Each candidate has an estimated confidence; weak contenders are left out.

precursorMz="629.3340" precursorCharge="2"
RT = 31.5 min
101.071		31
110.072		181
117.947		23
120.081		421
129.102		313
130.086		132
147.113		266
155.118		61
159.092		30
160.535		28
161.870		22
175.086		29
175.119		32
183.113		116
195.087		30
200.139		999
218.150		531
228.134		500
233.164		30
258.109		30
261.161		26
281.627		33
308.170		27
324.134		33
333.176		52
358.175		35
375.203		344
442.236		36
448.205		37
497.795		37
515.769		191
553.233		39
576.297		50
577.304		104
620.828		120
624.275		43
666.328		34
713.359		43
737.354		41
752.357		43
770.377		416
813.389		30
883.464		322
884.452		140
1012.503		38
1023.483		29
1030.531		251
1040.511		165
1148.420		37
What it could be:
1. NLFLGHKDDAK (prob. 99%)
Theoretical neutral mass: 1256.6513 Da; Mass error: +1.7 ppm; Explained intensity: 82%; Bond coverage: 9 of 10; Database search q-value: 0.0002; Residues whose order the peaks leave open: N1-L2
Fragment annotation:
ion	m/z
a(2)	200.139
y(2)	218.150
b(2)	228.134
immonium F	120.081
y(7)	770.377
b(3)	375.203
y(8)	883.464
y(1)-H2O	129.102
y(1)	147.113
y(9)	1030.531
y(9)++	515.769
immonium H	110.072
b(9)	1040.511
y(1)-NH3	130.086
y(3)	333.176
y(5)	576.297
y(6)	713.359
y(4)	448.205
y(8)++	442.236
b(3)-NH3	358.175
GH internal	195.087
LF-CO internal	233.164
b(9)-NH3	1023.483
LGH internal	308.170
LF internal	261.161

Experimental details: The sample was prepared from Felis catus. Sample conditions: strain: domestic short hair; material: kidney; health: AA amyloidosis with renal failure; setting: animal shelter. The proteins were cleaved with trypsin. How were the spectra acquired? On Q Exactive, using HCD.